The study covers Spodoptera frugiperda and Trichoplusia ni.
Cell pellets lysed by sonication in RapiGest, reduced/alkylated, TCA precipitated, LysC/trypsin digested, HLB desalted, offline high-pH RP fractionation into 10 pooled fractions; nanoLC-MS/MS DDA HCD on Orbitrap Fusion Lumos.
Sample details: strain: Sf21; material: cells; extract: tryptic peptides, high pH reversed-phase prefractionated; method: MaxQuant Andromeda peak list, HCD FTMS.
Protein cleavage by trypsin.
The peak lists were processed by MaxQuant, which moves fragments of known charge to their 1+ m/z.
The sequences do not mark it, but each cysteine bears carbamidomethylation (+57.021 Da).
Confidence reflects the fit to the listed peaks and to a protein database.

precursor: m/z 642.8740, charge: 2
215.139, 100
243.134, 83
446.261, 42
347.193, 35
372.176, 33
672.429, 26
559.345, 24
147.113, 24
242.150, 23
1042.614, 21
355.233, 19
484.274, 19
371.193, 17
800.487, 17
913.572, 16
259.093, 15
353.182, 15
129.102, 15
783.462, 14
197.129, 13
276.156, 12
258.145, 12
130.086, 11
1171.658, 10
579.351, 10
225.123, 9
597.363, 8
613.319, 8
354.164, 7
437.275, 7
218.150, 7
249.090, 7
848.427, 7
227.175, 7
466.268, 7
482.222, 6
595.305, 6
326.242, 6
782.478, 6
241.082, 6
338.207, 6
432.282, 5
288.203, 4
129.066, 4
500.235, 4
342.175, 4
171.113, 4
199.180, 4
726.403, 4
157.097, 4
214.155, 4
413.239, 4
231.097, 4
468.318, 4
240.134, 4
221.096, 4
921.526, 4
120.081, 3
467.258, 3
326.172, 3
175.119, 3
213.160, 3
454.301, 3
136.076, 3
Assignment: IEELQLIVAEK
Confidence: very high
Elemental formula: C58H101N13O19; Theoretical neutral mass: 1283.7337 Da; Mass error: -0.2 ppm; Bond coverage: 10 of 10; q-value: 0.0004; Residues whose order the peaks leave open: none
Ion assignments: 129.102 = y1-H2O; 130.086 = y1-NH3; 147.113 = y1; 171.113 = internal VA; 199.180 = internal LI-CO; 213.160 = internal IV; 214.155 = internal LQ-CO; 215.139 = a2; 225.123 = b2-H2O; 227.175 = internal LI; 231.097 = internal EE-CO; 241.082 = internal EE-H2O; 242.150 = internal LQ; 243.134 = b2; 258.145 = y2-H2O; 259.093 = internal EE; 276.156 = y2; 326.242 = internal LIV; 347.193 = y3; 353.182 = internal ELQ-H2O; 354.164 = b3-H2O; 355.233 = internal LQL; 371.193 = internal ELQ; 372.176 = b3; 413.239 = internal IVAE; 446.261 = y4; 454.301 = internal QLIV; 468.318 = internal LQLI; 484.274 = internal ELQL; 500.235 = internal EELQ; 559.345 = y5; 595.305 = b5-H2O; 613.319 = b5; 672.429 = y6; 726.403 = b6; 782.478 = y7-H2O; 783.462 = y7-NH3; 800.487 = y7; 913.572 = y8; 921.526 = b8-NH3; 1042.614 = y9; 1171.658 = y10